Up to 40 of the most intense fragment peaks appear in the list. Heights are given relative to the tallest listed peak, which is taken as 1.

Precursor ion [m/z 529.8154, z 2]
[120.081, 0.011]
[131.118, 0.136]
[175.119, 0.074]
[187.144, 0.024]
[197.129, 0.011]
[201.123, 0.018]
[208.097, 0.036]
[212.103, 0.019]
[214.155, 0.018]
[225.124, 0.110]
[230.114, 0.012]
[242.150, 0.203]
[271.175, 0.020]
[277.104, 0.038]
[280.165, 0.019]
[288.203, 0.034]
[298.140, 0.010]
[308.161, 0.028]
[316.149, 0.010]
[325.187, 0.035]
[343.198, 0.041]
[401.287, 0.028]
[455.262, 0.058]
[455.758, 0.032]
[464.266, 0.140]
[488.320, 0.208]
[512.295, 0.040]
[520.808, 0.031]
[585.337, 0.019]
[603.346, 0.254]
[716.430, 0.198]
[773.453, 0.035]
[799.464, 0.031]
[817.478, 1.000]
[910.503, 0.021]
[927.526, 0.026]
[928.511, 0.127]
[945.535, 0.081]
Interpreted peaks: 175.119 is y1 +R, 288.203 is y2 +L, 401.287 is y3 +L, 488.320 is y4 +S, 603.346 is y5 +D, 716.430 is y6 +I, 817.478 is y7 +T, 945.535 is y8 +Q, 242.150 is b2 +IQ, 343.198 is b3 +T, 271.175 is y2-NH3, 585.337 is y5-H2O, 799.464 is y7-H2O, 927.526 is y8-H2O, 928.511 is y8-NH3, 464.266 is y8-H2O^2, 225.124 is b2-NH3, 325.187 is b3-H2O, 214.155 is a2, 520.808 is precursor-H2O^2, 201.123 is internal SL, 212.103 is internal QT-H2O, 230.114 is internal QT, 298.140 is internal IDS-H2O, 316.149 is internal IDS
Peptide: IQTIDSLLR
Estimated confidence: high, 99%
Calculated mass: 1057.6132 Da | Precursor mass error: +2.9 ppm | Share of listed intensity explained: 85% | Bonds covered: 8 of 8 | Observed mass: 1057.616 Da

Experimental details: This sample is of Homo sapiens origin. MS2 fragmentation method: HCD.